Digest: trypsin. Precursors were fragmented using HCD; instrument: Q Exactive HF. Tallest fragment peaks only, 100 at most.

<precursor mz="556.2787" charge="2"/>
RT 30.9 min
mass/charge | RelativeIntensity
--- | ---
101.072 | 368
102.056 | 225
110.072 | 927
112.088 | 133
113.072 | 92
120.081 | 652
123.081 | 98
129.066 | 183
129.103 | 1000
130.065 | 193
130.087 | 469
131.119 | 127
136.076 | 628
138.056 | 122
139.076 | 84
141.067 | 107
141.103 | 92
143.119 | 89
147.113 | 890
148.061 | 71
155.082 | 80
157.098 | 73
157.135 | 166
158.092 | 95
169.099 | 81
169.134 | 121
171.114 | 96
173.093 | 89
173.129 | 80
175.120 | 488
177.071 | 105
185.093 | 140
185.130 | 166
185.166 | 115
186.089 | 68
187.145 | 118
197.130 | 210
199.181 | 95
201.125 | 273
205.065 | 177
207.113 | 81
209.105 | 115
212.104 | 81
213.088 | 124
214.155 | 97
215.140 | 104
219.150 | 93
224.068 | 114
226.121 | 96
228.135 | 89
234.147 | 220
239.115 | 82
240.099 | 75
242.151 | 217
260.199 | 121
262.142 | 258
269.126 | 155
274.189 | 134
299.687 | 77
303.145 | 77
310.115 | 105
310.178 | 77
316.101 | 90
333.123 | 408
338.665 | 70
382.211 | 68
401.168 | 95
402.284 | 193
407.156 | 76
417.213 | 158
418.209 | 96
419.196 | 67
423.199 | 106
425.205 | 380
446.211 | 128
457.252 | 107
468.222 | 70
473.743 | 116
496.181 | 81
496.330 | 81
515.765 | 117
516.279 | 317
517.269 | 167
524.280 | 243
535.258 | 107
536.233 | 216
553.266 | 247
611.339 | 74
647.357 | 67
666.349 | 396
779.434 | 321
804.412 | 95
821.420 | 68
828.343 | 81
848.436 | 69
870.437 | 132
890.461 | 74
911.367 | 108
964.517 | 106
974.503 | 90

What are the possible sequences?
1. M(ox)GQIIQYDK: 99%

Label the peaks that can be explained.
imm. Q at 101.072 | y1-H2O at 129.103 | y1-NH3 at 130.087 | imm. Y at 136.076 | b2-CH4SO at 141.067 | y1 at 147.113 | a2 at 177.071 | b2 at 205.065 | y2 at 262.142 | b3-CH4SO at 269.126 | b3-NH3 at 316.101 | b3 at 333.123 | b4-CH4SO at 382.211 | int QYD at 407.156 | y3 at 425.205 | b4 at 446.211 | prec-CH4SO^2 at 524.280 | y4-H2O at 535.258 | y4-NH3 at 536.233 | y4 at 553.266 | y5 at 666.349 | y6 at 779.434 | y7-NH3 at 890.461 | y8 at 964.517

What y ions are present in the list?
y1, y2, y3, y4, y5, y6 and y8.

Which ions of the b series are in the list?
b2, b3 and b4.